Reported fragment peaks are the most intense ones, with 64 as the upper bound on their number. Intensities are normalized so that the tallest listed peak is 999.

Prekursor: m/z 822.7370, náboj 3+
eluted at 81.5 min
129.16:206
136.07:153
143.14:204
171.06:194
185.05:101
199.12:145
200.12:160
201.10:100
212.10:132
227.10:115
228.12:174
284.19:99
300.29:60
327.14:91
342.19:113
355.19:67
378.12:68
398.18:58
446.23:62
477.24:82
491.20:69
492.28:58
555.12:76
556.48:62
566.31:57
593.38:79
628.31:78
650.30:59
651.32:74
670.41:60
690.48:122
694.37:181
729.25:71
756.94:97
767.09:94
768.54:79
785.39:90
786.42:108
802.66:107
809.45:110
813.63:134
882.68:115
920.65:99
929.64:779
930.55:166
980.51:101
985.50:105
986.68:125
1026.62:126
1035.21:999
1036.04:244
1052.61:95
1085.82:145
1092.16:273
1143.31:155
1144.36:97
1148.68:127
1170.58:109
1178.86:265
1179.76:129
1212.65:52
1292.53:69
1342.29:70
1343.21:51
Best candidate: AVLNPNPMDFCTKDLLTTTSER
Posterior probability: 90%
Modified residues: none | Elemental formula: C105H172N28O36S2 | Monoisotopic mass: 2465.1930 Da | Mass error: -1.6 ppm | Bonds covered: 7 of 21 | Protein match: Probable helicase senataxin (Setx, A2AKX3) | Position in protein: 1881-1902 | Organism: Mus musculus | Measured neutral mass: 2465.189 Da | Order not shown by the fragments: A1-V2, P7-L16, T18-R22
Labelled peaks: 143.14 -> a2, 171.06 -> b2, 284.19 -> b3, 398.18 -> b4, 477.24 -> b5-H2O, 593.38 -> y5, 690.48 -> y18^3+, 694.37 -> y6, 809.45 -> a8, 920.65 -> y8 or y16-H2O^2+, 929.64 -> y16^2+, 986.68 -> y17^2+, 1035.21 -> y18^2+, 1092.16 -> y19^2+, 1148.68 -> y20^2+

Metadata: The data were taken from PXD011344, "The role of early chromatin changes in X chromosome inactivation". The analysed material came from Mus musculus. Recorded for this sample: strain: TX1072 female embryonic stem cell line or derived clone; material: embryonic stem cell nuclear extract; extract: anti-FLAG immunoprecipitation, on-bead digest. Peptides were produced with trypsin as the protease. Data were collected with HCD fragmentation on Orbitrap Fusion. Fragment tolerance: 0.5 m/z.